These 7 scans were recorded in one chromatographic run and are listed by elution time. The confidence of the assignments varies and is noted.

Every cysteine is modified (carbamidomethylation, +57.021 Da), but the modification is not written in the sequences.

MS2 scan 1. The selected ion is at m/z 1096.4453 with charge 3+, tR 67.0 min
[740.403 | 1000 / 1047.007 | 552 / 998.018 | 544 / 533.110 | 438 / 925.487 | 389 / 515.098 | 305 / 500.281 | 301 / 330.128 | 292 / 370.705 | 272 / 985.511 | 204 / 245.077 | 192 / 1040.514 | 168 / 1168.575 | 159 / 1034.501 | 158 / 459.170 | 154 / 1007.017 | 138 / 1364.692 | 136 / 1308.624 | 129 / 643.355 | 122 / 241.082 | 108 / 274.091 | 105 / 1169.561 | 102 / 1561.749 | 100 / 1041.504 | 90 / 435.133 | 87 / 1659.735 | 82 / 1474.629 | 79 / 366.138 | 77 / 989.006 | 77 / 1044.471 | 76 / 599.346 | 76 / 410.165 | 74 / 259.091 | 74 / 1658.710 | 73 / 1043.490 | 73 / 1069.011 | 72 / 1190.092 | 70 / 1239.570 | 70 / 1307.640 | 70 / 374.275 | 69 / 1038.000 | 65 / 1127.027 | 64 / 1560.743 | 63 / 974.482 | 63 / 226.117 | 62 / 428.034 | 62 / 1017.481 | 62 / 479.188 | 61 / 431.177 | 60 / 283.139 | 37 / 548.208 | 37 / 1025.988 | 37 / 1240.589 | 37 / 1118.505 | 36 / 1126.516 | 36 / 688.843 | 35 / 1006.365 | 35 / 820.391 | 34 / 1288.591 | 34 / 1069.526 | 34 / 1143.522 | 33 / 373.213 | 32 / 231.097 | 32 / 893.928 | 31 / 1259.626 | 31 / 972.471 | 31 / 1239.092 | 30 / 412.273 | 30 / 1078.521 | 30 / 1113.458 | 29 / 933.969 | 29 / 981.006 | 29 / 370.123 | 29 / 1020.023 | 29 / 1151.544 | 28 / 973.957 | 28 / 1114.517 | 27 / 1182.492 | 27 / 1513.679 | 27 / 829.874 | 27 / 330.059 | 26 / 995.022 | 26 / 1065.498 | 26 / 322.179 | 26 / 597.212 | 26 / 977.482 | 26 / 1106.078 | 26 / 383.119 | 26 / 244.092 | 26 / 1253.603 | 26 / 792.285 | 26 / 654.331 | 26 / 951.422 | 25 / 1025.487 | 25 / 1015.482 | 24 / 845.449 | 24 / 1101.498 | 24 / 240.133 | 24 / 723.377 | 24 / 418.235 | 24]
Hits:
* DVDESS[+79.9663]PQDS[+79.9663]PPSRVS[+79.9663]PVQDGQPPQTAAR, leaning
* DVDES[+79.9663]SPQDS[+79.9663]PPSRVS[+79.9663]PVQDGQPPQTAAR, doubtful
The fragments leave the site open.
Fragment annotation (best match): 283.139 [int. GQP] | 322.179 [y(6)++] | 330.128 [b(3)] | 370.705 [y(7)++] | 418.235 [y(4)] | 431.177 [a(4)] | 459.170 [b(4)] | 643.355 [y(6)] | 723.377 [y(7)-NH3] | 740.403 [y(7)] | 893.928 [y(16)++] | 925.487 [y(9)] | 985.511 [y(19)-H3PO4++] | 1025.487 [y(19)-H2O++] | 1025.988 [y(19)-NH3++] | 1034.501 [y(19)++] | 1040.514 [y(10)] | 1069.011 [y(20)-H3PO4++] | 1126.516 [y(21)-H3PO4++] | 1151.544 [y(11)-NH3] | 1168.575 [y(11)] | 1239.092 [y(23)-H3PO4++] | 1364.692 [y(13)] | 1513.679 [y(14)-H2O]

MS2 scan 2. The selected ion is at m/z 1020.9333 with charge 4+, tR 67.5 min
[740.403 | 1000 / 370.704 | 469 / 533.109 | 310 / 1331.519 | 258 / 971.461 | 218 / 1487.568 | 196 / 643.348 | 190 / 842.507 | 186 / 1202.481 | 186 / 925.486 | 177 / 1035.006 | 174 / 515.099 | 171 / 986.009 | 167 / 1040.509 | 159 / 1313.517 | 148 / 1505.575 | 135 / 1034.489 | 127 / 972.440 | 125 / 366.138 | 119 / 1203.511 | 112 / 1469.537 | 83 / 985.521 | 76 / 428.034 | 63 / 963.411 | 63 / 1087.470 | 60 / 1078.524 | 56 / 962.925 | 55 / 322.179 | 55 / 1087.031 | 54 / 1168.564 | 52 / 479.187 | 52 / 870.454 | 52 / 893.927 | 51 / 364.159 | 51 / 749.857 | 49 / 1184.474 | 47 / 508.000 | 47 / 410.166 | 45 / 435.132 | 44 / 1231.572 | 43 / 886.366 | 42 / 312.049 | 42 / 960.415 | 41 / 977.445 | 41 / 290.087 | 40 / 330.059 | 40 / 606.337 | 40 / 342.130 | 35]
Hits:
* EEVDEDRDVDESSPQDS[+79.9663]PPSRVS[+79.9663]PVQDGQPPQTAAR isolated at M+1, tentative
* EEVDEDRDVDESS[+79.9663]PQDSPPSRVS[+79.9663]PVQDGQPPQTAAR isolated at M+1, doubtful
* EEVDEDRDVDESSPQDS[+79.9663]PPS[+79.9663]RVSPVQDGQPPQTAAR isolated at M+1, doubtful
The fragments leave the site open.
Fragment annotation (best match): 322.179 [y(6)++] | 370.704 [y(7)++] | 643.348 [y(6)] | 740.403 [y(7)] | 893.927 [y(16)++] | 925.486 [y(9)] | 977.445 [y(18)-NH3++] | 985.521 [y(19)-H3PO4++] | 1034.489 [y(19)++] | 1040.509 [y(10)] | 1168.564 [y(11)] | 1184.474 [b(10)-H2O] | 1202.481 [b(10)] | 1313.517 [b(11)-H2O] | 1331.519 [b(11)] | 1487.568 [b(13)-H2O] | 1505.575 [b(13)]

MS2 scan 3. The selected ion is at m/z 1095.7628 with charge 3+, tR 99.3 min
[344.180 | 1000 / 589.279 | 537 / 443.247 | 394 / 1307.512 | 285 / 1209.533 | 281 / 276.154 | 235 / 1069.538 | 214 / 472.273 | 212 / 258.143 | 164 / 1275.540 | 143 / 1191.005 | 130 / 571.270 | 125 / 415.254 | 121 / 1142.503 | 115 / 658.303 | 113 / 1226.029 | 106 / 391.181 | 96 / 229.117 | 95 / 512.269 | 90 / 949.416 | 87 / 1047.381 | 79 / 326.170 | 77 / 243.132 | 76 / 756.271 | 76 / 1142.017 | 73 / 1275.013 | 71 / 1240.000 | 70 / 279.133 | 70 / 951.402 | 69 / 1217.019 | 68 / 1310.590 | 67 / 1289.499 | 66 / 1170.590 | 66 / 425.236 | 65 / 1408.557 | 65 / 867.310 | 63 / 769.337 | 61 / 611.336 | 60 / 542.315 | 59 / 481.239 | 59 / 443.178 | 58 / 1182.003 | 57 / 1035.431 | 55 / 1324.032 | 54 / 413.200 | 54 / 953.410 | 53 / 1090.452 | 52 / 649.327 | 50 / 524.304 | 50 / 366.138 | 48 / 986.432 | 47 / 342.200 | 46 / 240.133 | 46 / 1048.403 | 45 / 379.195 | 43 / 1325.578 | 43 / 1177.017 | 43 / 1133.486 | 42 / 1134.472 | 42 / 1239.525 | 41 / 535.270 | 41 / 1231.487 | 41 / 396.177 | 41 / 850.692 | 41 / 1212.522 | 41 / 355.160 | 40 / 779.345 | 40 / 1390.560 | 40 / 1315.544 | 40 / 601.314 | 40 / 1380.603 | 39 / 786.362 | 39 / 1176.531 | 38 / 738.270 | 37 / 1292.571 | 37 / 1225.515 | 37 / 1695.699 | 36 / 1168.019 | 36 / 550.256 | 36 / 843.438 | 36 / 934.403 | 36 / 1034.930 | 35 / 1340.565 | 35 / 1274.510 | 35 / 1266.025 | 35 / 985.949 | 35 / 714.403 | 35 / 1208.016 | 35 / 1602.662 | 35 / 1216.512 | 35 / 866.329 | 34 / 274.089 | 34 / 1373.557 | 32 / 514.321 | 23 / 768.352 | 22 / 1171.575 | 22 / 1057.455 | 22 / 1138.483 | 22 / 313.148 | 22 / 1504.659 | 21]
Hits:
* TLEVVS[+79.9663]PS[+79.9663]QS[+79.9663]VTGSAGHTPYYQS[+79.9663]PTDEK, doubtful
* TLEVVS[+79.9663]PS[+79.9663]QSVTGS[+79.9663]AGHTPYYQS[+79.9663]PTDEK, doubtful
* TLEVVS[+79.9663]PSQS[+79.9663]VTGS[+79.9663]AGHTPYYQS[+79.9663]PTDEK, doubtful
* TLEVVS[+79.9663]PSQS[+79.9663]VT[+79.9663]GSAGHTPYYQS[+79.9663]PTDEK, doubtful
The fragments leave the site open.
Fragment annotation (best match): 229.117 [int. EV] | 243.132 [int. LE] | 258.143 [y(2)-H2O] | 276.154 [y(2)] | 326.170 [b(3)-H2O] | 342.200 [int. LEV] | 344.180 [b(3)] | 366.138 [int. VVS[+79.9663]] | 391.181 [y(3)] | 415.254 [a(4)] | 425.236 [b(4)-H2O] | 443.178 [int. PTDE] | 443.247 [b(4)] | 514.321 [a(5)] | 524.304 [b(5)-H2O] | 542.315 [b(5)] | 571.270 [y(5)-H2O] | 589.279 [y(5)] | 611.336 [b(6)-H3PO4] | 658.303 [y(6)-H3PO4] | 738.270 [y(6)-H2O] | 756.271 [y(6)] | 786.362 [y(7)-H3PO4] | 866.329 [y(7)-H2O] | 867.310 [y(7)-NH3] | 949.416 [y(8)-H3PO4] | 1209.533 [y(10)-H3PO4] | 1216.512 [b(22)-H3PO4++] | 1217.019 [b(22)-H3PO4++ 13C] | 1240.000 [y(22)-H3PO4++] | 1289.499 [y(10)-H2O] | 1307.512 [y(10)] | 1310.590 [y(11)-H3PO4] | 1390.560 [y(11)-H2O] | 1408.557 [y(11)] | 1504.659 [y(13)-H3PO4]

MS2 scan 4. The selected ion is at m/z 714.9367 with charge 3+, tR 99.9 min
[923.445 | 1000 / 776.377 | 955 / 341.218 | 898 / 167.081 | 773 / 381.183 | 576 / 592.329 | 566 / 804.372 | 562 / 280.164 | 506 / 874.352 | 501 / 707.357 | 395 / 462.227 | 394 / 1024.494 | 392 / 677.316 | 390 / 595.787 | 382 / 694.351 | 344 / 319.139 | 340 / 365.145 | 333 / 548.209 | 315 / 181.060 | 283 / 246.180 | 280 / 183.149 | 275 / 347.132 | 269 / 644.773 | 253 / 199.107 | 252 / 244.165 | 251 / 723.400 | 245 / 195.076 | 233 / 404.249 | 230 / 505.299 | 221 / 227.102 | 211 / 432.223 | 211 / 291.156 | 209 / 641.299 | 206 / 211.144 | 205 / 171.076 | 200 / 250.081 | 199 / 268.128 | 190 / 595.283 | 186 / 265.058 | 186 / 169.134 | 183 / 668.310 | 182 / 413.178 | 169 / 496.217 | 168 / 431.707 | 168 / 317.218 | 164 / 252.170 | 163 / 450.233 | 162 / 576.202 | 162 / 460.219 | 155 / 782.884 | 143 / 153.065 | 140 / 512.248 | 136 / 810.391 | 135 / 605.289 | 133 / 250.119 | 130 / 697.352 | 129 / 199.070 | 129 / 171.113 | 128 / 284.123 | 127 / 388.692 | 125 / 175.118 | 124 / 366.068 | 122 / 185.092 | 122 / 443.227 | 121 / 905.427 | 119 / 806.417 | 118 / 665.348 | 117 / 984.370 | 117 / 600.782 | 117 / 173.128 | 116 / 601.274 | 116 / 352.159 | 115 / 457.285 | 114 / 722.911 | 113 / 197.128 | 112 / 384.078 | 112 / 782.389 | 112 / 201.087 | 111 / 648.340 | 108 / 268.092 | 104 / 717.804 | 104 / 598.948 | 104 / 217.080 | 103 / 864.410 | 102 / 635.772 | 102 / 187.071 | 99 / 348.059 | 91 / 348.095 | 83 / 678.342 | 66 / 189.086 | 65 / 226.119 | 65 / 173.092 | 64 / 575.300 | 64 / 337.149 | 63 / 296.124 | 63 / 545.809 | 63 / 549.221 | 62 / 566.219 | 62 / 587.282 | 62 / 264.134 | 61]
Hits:
* ESS[+79.9663]PLYS[+79.9663]PTFS[+79.9663]DSTSAVK, fairly confident
Modifications: phosphorylation on S3, phosphorylation on S7 and phosphorylation on S11
Theoretical neutral mass: 2141.7884 Da
Fragment annotation: 189.086 [a(2)] | 199.070 [b(2)-H2O] | 217.080 [b(2)] | 246.180 [y(2)] | 317.218 [y(3)] | 366.068 [b(3)-H2O] | 384.078 [b(3)] | 388.692 [y(8)-H3PO4++] | 404.249 [y(4)] | 462.227 [y(9)-H3PO4++] | 505.299 [y(5)] | 575.300 [y(6)-NH3] | 576.202 [b(5)-H2O] | 592.329 [y(6)] | 644.773 [y(12)-H3PO4++] | 707.357 [y(7)] | 776.377 [y(8)-H3PO4] | 874.352 [y(8)] | 923.445 [y(9)-H3PO4] | 1024.494 [y(10)-H3PO4]

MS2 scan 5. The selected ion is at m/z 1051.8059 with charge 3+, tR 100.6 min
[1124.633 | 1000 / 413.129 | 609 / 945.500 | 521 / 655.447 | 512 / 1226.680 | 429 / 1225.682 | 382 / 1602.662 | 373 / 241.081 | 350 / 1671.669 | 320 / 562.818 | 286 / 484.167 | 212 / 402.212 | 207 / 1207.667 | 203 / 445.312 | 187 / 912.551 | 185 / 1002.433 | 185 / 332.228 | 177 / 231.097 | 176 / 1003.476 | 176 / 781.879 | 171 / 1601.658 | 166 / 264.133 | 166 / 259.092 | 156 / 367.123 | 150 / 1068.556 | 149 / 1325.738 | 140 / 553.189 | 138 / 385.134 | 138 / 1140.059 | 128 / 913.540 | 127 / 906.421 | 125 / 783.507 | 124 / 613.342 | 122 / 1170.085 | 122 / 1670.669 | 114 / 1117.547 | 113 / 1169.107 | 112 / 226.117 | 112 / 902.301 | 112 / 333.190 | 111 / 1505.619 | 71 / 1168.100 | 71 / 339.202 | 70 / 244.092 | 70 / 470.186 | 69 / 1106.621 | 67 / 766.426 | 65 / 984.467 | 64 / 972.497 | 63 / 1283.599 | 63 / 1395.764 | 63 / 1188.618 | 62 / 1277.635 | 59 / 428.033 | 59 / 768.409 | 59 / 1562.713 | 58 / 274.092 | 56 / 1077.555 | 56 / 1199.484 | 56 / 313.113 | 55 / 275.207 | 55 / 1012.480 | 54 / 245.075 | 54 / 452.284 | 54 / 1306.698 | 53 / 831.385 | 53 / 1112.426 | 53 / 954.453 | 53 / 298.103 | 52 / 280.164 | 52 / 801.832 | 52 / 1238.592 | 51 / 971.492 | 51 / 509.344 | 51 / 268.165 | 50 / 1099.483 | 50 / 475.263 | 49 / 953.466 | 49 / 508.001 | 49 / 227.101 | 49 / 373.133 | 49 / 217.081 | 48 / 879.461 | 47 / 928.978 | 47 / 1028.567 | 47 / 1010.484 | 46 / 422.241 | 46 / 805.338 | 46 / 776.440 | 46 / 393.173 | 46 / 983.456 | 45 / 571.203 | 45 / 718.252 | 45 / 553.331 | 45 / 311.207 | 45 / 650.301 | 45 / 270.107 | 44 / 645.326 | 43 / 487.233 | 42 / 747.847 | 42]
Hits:
* EEGDASEDS[+79.9663]PLSSASSQ[+0.9840]AVTPDEQPILGKK, leaning
Fragment annotation: 217.081 [int. SE] | 226.117 [int. QP] | 231.097 [a(2)] | 241.081 [b(2)-H2O] | 244.092 [int. GDA] | 245.075 [int. ED] | 259.092 [b(2)] | 275.207 [y(2)] | 298.103 [b(3)-H2O] | 332.228 [y(3)] | 339.202 [int. QPI] | 373.133 [int. DEQ] | 413.129 [b(4)-H2O] | 445.312 [y(4)] | 452.284 [int. QPIL] | 470.186 [int. PDEQ] | 484.167 [b(5)-H2O] | 509.344 [int. PILGK] | 562.818 [y(10)++] | 571.203 [b(6)-H2O] | 613.342 [y(11)++] | 655.447 [y(6)] | 718.252 [b(7)] | 783.507 [y(7)] | 902.301 [b(9)-H3PO4] | 912.551 [y(8)] | 928.978 [y(18)++] | 972.497 [y(19)++] | 1068.556 [y(21)-H2O++] | 1077.555 [y(21)++] | 1106.621 [y(10)-H2O] | 1112.426 [b(11)-H3PO4] | 1124.633 [y(10)] | 1207.667 [y(11)-H2O] | 1225.682 [y(11)] | 1226.680 [y(11) 13C] | 1277.635 [y(25)-H3PO4++]

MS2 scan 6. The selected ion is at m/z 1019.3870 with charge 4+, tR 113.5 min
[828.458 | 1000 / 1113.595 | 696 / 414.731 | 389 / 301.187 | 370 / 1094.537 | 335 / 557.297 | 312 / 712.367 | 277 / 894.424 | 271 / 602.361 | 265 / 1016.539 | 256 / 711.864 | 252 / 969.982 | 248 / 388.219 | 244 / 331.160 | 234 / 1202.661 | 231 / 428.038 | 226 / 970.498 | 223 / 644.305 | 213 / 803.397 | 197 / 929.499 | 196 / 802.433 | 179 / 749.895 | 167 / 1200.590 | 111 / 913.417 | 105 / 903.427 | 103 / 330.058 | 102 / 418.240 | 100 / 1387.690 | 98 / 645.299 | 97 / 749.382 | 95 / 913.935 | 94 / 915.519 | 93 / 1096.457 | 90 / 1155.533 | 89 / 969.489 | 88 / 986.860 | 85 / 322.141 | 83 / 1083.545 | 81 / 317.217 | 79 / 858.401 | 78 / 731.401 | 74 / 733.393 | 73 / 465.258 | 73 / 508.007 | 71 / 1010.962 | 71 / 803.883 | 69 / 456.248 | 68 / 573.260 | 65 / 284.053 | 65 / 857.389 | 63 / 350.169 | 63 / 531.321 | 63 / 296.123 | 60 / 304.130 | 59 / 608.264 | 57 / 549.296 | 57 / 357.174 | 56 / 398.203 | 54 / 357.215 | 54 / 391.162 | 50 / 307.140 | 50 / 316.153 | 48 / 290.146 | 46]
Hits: unassigned

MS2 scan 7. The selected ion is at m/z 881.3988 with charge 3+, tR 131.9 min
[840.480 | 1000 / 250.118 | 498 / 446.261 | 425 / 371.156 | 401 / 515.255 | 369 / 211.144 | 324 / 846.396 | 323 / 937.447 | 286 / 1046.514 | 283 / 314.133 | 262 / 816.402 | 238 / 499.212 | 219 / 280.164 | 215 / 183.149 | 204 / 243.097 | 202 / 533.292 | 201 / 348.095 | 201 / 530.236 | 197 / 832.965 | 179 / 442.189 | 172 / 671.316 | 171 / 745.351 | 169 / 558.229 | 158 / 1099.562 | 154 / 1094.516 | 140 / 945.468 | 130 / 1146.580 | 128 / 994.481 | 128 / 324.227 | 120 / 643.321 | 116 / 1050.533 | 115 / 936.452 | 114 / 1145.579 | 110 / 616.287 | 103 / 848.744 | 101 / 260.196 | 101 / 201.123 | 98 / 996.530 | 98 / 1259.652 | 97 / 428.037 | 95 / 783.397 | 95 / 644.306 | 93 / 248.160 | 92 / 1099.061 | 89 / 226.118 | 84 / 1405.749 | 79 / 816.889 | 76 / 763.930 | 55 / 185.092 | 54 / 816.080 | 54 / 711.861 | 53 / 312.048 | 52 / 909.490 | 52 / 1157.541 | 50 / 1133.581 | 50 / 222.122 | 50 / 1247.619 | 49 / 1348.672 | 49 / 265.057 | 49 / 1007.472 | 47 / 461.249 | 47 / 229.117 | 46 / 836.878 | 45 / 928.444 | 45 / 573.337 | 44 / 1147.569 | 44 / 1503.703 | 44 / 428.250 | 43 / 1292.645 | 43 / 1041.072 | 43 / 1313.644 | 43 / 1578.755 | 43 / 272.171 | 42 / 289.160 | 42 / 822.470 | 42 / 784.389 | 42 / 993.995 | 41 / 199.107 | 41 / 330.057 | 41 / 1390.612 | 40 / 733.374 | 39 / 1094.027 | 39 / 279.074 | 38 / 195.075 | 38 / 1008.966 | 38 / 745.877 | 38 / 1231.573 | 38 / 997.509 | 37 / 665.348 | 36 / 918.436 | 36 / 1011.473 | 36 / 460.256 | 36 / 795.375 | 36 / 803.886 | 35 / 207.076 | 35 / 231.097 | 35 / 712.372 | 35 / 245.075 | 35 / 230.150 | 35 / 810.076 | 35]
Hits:
* T[+79.9663]PS[+79.9663]PLILEGTIEHSS[+79.9663]PPLSPTTK, fairly confident
Modifications: phosphorylation on T1, phosphorylation on S3 and phosphorylation on S15
Theoretical neutral mass: 2641.1730 Da
Fragment annotation: 230.150 [y(2)-H2O] | 248.160 [y(2)] | 279.074 [b(2)] | 324.227 [int. PLI] | 348.095 [b(3)-H3PO4] | 428.250 [y(4)-H2O] | 446.261 [y(4)] | 533.292 [y(5)] | 558.229 [b(5)-H3PO4] | 616.287 [y(11)++] | 671.316 [b(6)-H3PO4] | 822.470 [y(8)-H2O] | 840.480 [y(8)] | 848.744 [precursor-H3PO4+++] | 928.444 [y(17)-H2O++] | 937.447 [y(17)++] | 993.995 [y(18)++] | 996.530 [y(10)-H3PO4] | 1007.472 [y(9)] | 1050.533 [y(19)++] | 1094.516 [y(10)] | 1099.061 [y(20)++] | 1099.562 [y(20)++ 13C] | 1133.581 [y(11)-H3PO4] | 1231.573 [y(11)] | 1313.644 [b(12)-H3PO4]

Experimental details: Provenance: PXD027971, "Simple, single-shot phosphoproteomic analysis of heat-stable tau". Species listed for the study: Macaca mulatta and Rattus norvegicus. The sample: material: dorsolateral prefrontal cortex; time: 28.6 years of age; age group: aged; extract: heat-stable fraction, TiO2 phosphopeptide enrichment. Enzymatic digestion was performed using trypsin. The spectra were recorded on Q Exactive.